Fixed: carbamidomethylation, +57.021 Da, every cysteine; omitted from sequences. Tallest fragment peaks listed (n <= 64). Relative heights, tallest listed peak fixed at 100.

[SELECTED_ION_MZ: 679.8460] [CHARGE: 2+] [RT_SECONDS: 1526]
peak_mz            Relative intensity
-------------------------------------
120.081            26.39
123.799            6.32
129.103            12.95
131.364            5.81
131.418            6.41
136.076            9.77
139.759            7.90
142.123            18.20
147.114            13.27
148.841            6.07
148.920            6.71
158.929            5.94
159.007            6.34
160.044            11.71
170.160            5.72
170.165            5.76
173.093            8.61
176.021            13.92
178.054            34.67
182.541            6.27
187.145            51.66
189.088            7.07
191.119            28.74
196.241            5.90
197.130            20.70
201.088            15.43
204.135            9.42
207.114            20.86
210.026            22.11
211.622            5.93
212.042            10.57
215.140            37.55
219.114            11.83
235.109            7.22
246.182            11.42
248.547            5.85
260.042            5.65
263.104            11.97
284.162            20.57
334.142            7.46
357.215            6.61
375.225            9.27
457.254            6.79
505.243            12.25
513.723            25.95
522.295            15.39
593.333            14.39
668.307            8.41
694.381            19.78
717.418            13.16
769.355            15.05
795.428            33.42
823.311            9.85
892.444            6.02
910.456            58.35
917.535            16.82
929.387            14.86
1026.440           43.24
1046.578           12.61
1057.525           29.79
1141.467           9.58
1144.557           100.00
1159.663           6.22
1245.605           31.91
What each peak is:
ion	m/z
Imm-F	120.081
y1-H2O	129.103
y1	147.114
internal TA	173.093
a2	187.145
internal TS	189.088
internal AF-CO	191.119
b2-H2O	197.130
internal SF-CO	207.114
b2	215.140
internal AF	219.114
internal SF	235.109
y2	246.182
internal FD	263.104
b3-H2O	284.162
y3-H2O	357.215
y3	375.225
y4	522.295
y5	593.333
y6	694.381
y7	795.428
y8-H2O	892.444
y8	910.456
y9	1057.525
y10	1144.557
y11	1245.605
Call: ITSFDTTAFEVK
Match probability: 0.99
PTMs: none | Formula: C62H95N13O21 | Theoretical neutral mass: 1357.6765 Da | Share of listed intensity explained: 58% | Backbone bonds with an ion: 11 of 11 | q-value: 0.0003 | Species: Kuenenia stuttgartiensis | Precursor neutral mass: 1357.677 Da | Order taken from the database: none

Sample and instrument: The sample was sourced from Candidatus Kuenenia stuttgartensis. Recorded for this sample: run type: fraction series; strain: CSTR1; material: cell extract; extract: size exclusion fraction F18 (0.5 mL); fraction: F18. Protease used: trypsin. Instrument: Orbitrap Fusion; fragmentation: HCD.